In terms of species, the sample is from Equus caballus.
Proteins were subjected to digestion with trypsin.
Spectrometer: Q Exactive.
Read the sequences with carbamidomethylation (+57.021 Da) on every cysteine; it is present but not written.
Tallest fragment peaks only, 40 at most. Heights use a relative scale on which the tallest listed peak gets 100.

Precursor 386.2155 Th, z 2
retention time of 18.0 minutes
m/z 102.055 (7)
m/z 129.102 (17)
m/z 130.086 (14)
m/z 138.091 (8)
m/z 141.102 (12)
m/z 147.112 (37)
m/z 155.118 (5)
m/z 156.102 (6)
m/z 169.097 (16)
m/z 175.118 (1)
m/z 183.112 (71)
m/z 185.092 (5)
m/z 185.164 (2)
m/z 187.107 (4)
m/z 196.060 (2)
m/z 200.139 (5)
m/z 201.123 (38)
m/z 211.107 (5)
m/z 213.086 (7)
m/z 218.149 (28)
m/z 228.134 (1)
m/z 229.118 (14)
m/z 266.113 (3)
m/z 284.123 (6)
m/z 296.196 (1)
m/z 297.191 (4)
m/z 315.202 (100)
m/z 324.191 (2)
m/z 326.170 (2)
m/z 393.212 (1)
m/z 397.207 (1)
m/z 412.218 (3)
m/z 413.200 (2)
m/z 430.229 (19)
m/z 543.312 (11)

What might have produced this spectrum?
EVIDPAK [99%]

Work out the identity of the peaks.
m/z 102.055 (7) a1
m/z 129.102 (17) y1-18
m/z 130.086 (14) y1-17
m/z 138.091 (8) unassigned
m/z 141.102 (12) internal PA-28
m/z 147.112 (37) y1
m/z 155.118 (5) unassigned
m/z 156.102 (6) unassigned
m/z 169.097 (16) internal PA
m/z 175.118 (1) unassigned
m/z 183.112 (71) unassigned
m/z 185.092 (5) internal DP-28
m/z 185.164 (2) unassigned
m/z 187.107 (4) unassigned
m/z 196.060 (2) unassigned
m/z 200.139 (5) y2-18
m/z 201.123 (38) a2
m/z 211.107 (5) b2-18
m/z 213.086 (7) internal DP
m/z 218.149 (28) y2
m/z 228.134 (1) unassigned
m/z 229.118 (14) b2
m/z 266.113 (3) unassigned
m/z 284.123 (6) internal DPA
m/z 296.196 (1) unassigned
m/z 297.191 (4) y3-18
m/z 315.202 (100) y3
m/z 324.191 (2) b3-18
m/z 326.170 (2) internal IDP
m/z 393.212 (1) unassigned
m/z 397.207 (1) internal IDPA
m/z 412.218 (3) y4-18
m/z 413.200 (2) y4-17
m/z 430.229 (19) y4
m/z 543.312 (11) y5

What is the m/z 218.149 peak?
Assignment for m/z 218.149: y2, i.e. the last 2 residues (AK), charge 1+.

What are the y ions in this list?
y1, y2, y3, y4 and y5.